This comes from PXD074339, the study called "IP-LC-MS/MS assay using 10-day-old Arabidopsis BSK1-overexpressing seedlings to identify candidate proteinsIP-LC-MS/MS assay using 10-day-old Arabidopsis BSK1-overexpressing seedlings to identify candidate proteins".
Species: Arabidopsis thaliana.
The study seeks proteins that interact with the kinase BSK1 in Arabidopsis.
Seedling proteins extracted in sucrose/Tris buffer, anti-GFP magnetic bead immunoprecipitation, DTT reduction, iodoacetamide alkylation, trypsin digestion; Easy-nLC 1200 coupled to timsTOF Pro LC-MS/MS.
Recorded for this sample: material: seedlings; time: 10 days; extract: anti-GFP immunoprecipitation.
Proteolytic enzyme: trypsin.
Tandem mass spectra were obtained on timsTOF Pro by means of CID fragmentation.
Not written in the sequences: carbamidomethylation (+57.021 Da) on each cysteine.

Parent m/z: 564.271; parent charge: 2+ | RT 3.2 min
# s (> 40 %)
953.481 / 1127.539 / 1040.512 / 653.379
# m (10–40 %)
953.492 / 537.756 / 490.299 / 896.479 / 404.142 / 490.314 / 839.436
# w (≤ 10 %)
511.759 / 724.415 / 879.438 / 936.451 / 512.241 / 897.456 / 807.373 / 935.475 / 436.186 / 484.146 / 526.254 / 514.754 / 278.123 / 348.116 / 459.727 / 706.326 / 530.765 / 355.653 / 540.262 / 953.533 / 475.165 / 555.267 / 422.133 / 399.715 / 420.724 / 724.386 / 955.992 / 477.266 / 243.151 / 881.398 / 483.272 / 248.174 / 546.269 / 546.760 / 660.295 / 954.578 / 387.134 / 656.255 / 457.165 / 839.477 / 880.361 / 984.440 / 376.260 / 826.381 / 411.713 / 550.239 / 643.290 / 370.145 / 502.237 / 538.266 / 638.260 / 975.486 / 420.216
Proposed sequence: SSGGDAYNKTK
Certainty: very high
Mods: none | Molecular formula: C46H74N14O19 | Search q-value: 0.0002 | Precursor neutral mass: 1126.527 Da
Interpreted peaks:
376.260 y3
404.142 b5
411.713 y7-NH3 2+
420.216 y7 2+
457.165 b6-H2O
490.299 y4
511.759 y10-H2O 2+
512.241 y10-NH3 2+
555.267 parent-H2O 2+
724.386 y6
839.436 y7
879.438 y8-NH3
935.475 y9-H2O
936.451 y9-NH3
953.481 y9
1040.512 y10
1127.539 parent